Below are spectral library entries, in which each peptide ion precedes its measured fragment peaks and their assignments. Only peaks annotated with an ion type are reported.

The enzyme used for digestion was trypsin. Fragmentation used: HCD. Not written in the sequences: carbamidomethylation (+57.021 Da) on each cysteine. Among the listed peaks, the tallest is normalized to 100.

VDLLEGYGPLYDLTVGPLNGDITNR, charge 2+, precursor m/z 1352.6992
175.119, 4 "y1+"; 328.184, 14 "b3+"; 390.211, 5 "y3+"; 503.295, 9 "y4+"; 675.344, 6 "y6+"
790.392, 9 "b7+"; 957.995, 5 "y18++"; 999.520, 27 "y9+"; 1056.540, 100 "y10+"; 1155.615, 25 "y11+"
1256.657, 22 "y12+"; 1369.739, 20 "y13+"; 1484.761, 28 "y14+"; 1647.837, 17 "y15+"; 1648.861, 12 "b15+"
1857.981, 23 "y17+"; 1914.996, 34 "y18+"; 2135.049, 7 "y20+"
Confidence: very strong

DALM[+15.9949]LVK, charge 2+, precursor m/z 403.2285
147.113, 39 "y1+"; 157.133, 5 "int(AL-CO)"; 159.076, 100 "a2+"; 169.060, 3 "b2-H2O+"; 185.128, 4 "int(AL)"
187.071, 33 "b2+"; 228.170, 2 "y2-H2O+"; 233.132, 4 "int(LM[+15.9949]-CO)"; 246.181, 23 "y2+"; 261.127, 33 "int(LM[+15.9949])"
300.156, 5 "b3+"; 332.166, 4 "int(ALM[+15.9949])"; 359.265, 18 "y3+"; 360.196, 11 "int(M[+15.9949]LV)"; 371.229, 4 "precursor-CH4SO++"
374.210, 23 "int(LM[+15.9949]L)"; 442.302, 24 "y4-CH4SO+"; 447.191, 5 "b4+"; 506.301, 48 "y4+"; 555.386, 47 "y5-CH4SO+"
619.384, 47 "y5+"; 626.421, 4 "y6-CH4SO+"
Confidence: very strong